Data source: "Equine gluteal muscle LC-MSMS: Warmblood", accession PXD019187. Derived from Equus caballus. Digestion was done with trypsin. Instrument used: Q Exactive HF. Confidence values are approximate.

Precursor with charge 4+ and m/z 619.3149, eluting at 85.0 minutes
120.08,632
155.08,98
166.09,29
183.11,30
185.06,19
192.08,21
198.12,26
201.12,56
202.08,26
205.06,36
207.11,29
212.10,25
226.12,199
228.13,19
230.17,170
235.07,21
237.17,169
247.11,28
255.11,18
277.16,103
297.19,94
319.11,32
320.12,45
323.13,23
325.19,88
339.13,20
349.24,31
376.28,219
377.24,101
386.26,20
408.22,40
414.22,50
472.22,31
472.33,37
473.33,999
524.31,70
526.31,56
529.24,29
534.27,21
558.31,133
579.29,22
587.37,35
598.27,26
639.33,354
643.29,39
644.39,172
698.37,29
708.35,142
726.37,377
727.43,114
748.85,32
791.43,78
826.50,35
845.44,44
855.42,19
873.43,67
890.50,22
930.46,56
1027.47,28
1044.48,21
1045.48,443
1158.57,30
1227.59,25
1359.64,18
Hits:
* [+229.1629]-FFDSFGDLSNPGAVM[+15.9949]GNPK[+229.1629], confident
Modified residues: a TMT 6/10/11-plex tag on the N-terminus, oxidation on M15 and a TMT 6/10/11-plex tag on K19
Formula: C106[13C]8H170N24[15N]2O33S
Precursor mass error: -2.0 ppm
From protein: Hemoglobin subunit beta (HBB, P02062)
Protein positions: 41-59
Protein's organism: Equus caballus
Precursor neutral mass: 2473.230 Da
Order not shown by the fragments: S9-N10, P11-A13
Peak labels: 120.08 (imm(F)), 155.08 (PG internal), 183.11 (LS-H2O internal), 201.12 (LS internal), 202.08 (SN internal), 205.06 (M[+15.9949]G internal), 212.10 (NP internal), 226.12 (PGA internal), 228.13 (GAV internal), 230.17 (whole tag), 237.17 (y(2)^2), 247.11 (VM[+15.9949] internal), 319.11 (M[+15.9949]GN internal), 320.12 (FGD internal), 325.19 (PGAV internal), 349.24 (a(1)), 376.28 (y(1)), 377.24 (b(1)), 472.22 (PGAVM[+15.9949] internal), 473.33 (y(2)), 524.31 (b(2)), 526.31 (y(9)-CH4SO^2), 529.24 (PGAVM[+15.9949]G internal), 558.31 (y(9)^2), 587.37 (y(3)), 639.33 (b(3)), 644.39 (y(4)), 698.37 (a(4)), 708.35 (b(4)-H2O), 726.37 (b(4)), 727.43 (y(5)-CH4SO), 791.43 (y(5)), 826.50 (y(6)-CH4SO), 845.44 (a(5)), 855.42 (b(5)-H2O), 873.43 (b(5)), 890.50 (y(6)), 930.46 (b(6)), 1027.47 (b(7)-H2O), 1045.48 (b(7)), 1158.57 (b(8)), 1227.59 (b(9)-H2O), 1359.64 (b(10))